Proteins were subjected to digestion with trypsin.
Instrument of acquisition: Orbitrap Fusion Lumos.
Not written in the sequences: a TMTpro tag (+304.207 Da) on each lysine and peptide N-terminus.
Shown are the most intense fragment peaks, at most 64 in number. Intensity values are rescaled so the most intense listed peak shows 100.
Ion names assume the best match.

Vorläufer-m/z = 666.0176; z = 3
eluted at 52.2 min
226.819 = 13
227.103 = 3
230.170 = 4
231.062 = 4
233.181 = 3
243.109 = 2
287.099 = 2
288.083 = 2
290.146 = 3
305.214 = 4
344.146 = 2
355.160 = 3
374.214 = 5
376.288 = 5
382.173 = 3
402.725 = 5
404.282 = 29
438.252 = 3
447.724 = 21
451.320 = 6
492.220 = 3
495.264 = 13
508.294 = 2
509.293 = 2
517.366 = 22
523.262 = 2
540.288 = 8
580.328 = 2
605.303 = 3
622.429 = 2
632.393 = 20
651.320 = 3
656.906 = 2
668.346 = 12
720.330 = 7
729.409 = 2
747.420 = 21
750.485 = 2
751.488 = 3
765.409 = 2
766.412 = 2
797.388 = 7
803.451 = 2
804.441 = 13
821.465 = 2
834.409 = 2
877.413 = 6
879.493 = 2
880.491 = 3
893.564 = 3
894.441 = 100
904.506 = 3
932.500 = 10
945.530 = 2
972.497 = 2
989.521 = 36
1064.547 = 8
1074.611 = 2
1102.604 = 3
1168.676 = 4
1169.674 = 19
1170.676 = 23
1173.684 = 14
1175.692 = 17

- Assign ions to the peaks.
  - 290.146: y2 +DR
- 540.288: y4 +HL
- 668.346: y5 +Q
- 797.388: y6 +E
- 894.441: y7 +P
- 447.724: y7^2+
- 1064.547: y9 +GI
- 404.282: b1 +V
- 517.366: b2 +I
- 632.393: b3 +D
- 747.420: b4 +D
- 804.441: b5 +G
- 932.500: b6 +Q
- 989.521: b7 +G
- 1102.604: b8 +I
- 523.262: y4-17
- 651.320: y5-17
- 877.413: y7-17
- 495.264: y8-18^2+
- 729.409: b4-18
- 972.497: b7-17
- 376.288: a1
- 904.506: a6
- 1074.611: a8
- 227.103: int. PE
- 231.062: int. DD
- 243.109: int. GQG
- 288.083: int. DDG
- 344.146: int. IDD
- 355.160: int. PEQ
- 492.220: int. PEQH
- 605.303: int. PEQHL
- 720.330: int. PEQHLD
- 305.214: whole tag

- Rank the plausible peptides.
    VIDDGQGIPEQHLDR - 99%

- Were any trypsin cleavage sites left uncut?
  None.

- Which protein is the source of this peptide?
  histidine kinase (phoR, Q6MP47), residues 406 to 420.

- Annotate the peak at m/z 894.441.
  The signal at m/z 894.441 corresponds to y7, namely the last 7 residues (PEQHLDR), charge 1+.

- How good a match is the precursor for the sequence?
  Calculated m/z: 666.0188; error: -1.8 ppm.